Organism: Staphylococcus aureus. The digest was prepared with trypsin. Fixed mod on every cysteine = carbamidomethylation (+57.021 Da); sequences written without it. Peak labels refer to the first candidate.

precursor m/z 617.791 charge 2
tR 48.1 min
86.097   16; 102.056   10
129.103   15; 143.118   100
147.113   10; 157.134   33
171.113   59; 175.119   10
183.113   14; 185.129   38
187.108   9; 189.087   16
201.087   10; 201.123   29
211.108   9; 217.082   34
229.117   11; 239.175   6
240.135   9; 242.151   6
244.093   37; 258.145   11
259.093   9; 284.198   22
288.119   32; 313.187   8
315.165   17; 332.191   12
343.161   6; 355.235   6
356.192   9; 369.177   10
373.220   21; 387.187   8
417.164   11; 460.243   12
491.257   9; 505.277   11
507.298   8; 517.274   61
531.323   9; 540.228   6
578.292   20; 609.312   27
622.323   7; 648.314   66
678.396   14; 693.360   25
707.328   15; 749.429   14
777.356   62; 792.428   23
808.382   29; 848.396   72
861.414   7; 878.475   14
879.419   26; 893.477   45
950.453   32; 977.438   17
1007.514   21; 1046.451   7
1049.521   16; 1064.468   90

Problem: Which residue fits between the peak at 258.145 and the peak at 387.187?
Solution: That is a gap of 129.042, so it matches glutamate (E) (residue mass 129.043).

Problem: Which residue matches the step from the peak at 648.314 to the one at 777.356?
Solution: Gap 129.042: glutamate (E), residue mass 129.043.

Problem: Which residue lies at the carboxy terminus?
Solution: Arginine, i.e. R.

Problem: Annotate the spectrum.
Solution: 102.056: immonium E | 143.118: a2 | 171.113: b2 | 175.119: y1 | 187.108: internal VS | 189.087: internal SE-CO | 201.087: internal EA | 217.082: internal SE | 240.135: b3-H2O | 258.145: b3 | 288.119: internal SEA | 343.161: internal GSPT | 356.192: y3-NH3 | 369.177: b4-H2O | 373.220: y3 | 387.187: b4 | 417.164: internal SEAE | 517.274: y5 | 648.314: y6 | 777.356: y7 | 848.396: y8 | 977.438: y9 | 1046.451: y10-H2O | 1064.468: y10

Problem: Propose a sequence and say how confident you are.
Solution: AVSEAEMGSPTR, 99%
Looks chimeric with: EVEEAFAKGQK (2+), giving 147.113: y1 | 229.117: b2 | 332.191: y3 | 531.323: y5 | 678.396: y6 | 749.429: y7 | 878.475: y8 | 1007.514: y9